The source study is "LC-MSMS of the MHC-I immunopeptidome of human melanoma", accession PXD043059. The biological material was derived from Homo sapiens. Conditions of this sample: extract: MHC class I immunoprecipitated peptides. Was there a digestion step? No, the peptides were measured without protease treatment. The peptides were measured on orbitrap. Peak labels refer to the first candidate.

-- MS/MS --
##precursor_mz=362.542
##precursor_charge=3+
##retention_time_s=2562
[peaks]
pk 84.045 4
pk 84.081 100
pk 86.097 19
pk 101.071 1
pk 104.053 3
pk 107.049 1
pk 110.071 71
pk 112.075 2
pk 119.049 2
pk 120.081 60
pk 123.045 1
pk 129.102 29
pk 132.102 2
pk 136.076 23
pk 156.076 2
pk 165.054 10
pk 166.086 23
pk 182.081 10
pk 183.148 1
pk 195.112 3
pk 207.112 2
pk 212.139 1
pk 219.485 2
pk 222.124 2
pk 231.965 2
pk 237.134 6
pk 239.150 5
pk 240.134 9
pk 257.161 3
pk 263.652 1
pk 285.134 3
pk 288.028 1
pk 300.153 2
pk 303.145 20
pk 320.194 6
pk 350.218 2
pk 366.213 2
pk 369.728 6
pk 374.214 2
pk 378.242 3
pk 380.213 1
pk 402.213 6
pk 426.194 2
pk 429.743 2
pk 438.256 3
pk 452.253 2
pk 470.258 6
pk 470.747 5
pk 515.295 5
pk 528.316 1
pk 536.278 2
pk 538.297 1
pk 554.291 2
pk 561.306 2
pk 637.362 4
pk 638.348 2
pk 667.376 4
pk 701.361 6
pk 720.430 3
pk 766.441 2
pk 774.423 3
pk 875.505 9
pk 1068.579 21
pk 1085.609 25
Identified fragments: y1 +F 166.09, y2 +H 303.15, y3 +V 402.21, y4 +L 515.30, y6 +GE 701.36, b2 +KQ 257.16, y2-H2O 285.13, y8-H2O++ 470.26, y8-NH3++ 470.75, b2-H2O 239.15, b2-NH3 240.13, b2-H2O++ 120.08, b5-NH3 554.29, b6-NH3 667.38, b7-NH3 766.44, b8-NH3++ 452.25, p 1085.61, int(VH) 237.13, int(GEL) 300.15, int(LVH) 350.22, imm E-H2O 84.05, imm K-NH3 84.08, imm L/I 86.10, imm Q 101.07, imm H 110.07
Rank 1: KQKGELVHF
Reliability: high
Runners-up: n/a
Chemical formula: C50H80N14O13; Calculated mass: 1084.6029 Da; Share of listed intensity explained: 69%; Protein match: CDK5 regulatory subunit-associated protein 2 (CDK5RAP2, Q96SN8); Protein positions: 828-836; Residues whose order the peaks leave open: K1-Q2, G4-E5